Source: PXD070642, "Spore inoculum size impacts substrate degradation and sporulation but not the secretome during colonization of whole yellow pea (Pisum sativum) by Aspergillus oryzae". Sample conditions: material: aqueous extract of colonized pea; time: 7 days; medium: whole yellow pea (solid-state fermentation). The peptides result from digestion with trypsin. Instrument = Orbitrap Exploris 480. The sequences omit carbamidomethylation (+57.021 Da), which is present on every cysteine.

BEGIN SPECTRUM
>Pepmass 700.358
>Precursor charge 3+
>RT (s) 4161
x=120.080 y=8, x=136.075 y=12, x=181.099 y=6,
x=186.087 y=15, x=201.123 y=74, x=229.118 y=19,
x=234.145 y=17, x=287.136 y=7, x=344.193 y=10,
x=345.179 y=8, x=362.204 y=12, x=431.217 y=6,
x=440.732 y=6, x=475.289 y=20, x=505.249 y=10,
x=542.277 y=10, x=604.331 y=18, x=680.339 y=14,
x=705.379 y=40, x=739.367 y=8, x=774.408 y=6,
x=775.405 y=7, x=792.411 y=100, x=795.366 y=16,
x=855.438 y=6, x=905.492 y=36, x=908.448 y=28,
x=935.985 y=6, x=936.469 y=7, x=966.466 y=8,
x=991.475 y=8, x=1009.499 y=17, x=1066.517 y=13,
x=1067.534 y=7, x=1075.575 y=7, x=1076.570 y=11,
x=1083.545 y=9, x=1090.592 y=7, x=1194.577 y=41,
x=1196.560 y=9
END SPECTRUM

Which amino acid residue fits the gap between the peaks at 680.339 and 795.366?
The separation is 115.027, consistent with aspartate (D) at residue mass 115.027.

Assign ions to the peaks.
{"234.145": "y2 +SK", "362.204": "y3 +Q", "475.289": "y4 +L", "604.331": "y5 +E", "705.379": "y6 +T", "792.411": "y7 +S", "905.492": "y8 +L", "935.985": "y17++", "229.118": "b2 +DL", "680.339": "b6", "795.366": "b7 +D", "908.448": "b8 +L", "1009.499": "b9 +T", "505.249": "b9++", "1066.517": "b10 +G", "1194.577": "b11 +Q", "344.193": "y3-H2O", "345.179": "y3-NH3", "774.408": "y7-H2O", "991.475": "b9-H2O", "739.367": "b14-H2O++", "201.123": "a2", "186.087": "int GQ", "287.136": "int TGQ", "431.217": "int LSTE"}

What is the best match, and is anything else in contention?
DLNSLHDLTGQLSTELQSK (prob. 99%)

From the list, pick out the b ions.
b2, b6, b7, b8, b9, b10 and b11.